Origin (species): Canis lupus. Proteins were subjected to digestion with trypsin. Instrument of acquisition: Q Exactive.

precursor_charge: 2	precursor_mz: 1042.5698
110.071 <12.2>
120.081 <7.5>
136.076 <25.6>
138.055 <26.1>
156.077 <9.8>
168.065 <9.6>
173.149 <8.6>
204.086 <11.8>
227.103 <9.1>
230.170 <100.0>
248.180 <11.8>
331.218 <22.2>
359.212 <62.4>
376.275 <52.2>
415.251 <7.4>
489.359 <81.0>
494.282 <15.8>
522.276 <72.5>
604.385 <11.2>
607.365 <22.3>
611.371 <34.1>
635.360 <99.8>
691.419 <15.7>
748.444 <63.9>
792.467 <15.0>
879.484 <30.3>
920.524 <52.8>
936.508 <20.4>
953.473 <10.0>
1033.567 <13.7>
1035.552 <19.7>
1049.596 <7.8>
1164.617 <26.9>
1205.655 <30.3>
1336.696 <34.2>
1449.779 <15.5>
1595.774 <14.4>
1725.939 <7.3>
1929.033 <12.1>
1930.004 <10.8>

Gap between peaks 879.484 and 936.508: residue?
Delta = 57.024; match: glycine (G) (residue mass 57.021).

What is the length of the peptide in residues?
It has 15 residues.

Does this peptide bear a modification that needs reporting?
Yes. Modification entry: a TMT 6/10/11-plex tag on the N-terminus and a TMT 6/10/11-plex tag on K15.

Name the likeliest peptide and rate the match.
[TMT6plex]-EYLIMGLDGATSDLK[TMT6plex]
Assignment confidence: near certain, 99%
Close rivals: -

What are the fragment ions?
* 376.275 = y1
* 489.359 = y2
* 604.385 = y3
* 691.419 = y4
* 792.467 = y5
* 920.524 = y7
* 1035.552 = y8
* 1205.655 = y10
* 1336.696 = y11
* 1449.779 = y12
* 1725.939 = y14
* 359.212 = b1
* 522.276 = b2
* 635.360 = b3
* 748.444 = b4
* 879.484 = b5
* 936.508 = b6
* 1049.596 = b7
* 1164.617 = b8
* 1595.774 = b13
* 331.218 = a1
* 494.282 = a2
* 607.365 = a3
* 1033.567 = precursor-H2O(2+)
* 136.076 = imm. Y
* 230.170 = whole tag

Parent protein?
C4a anaphylatoxin (LOC481722, A0A8P0PB17), residues 1836 to 1850; it is shared, with other genes numbering 1.

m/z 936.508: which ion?
The m/z 936.508 peak is b6, meaning the first 6 residues (EYLIMG), charge 1+.

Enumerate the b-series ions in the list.
b1, b2, b3, b4, b5, b6, b7, b8 and b13.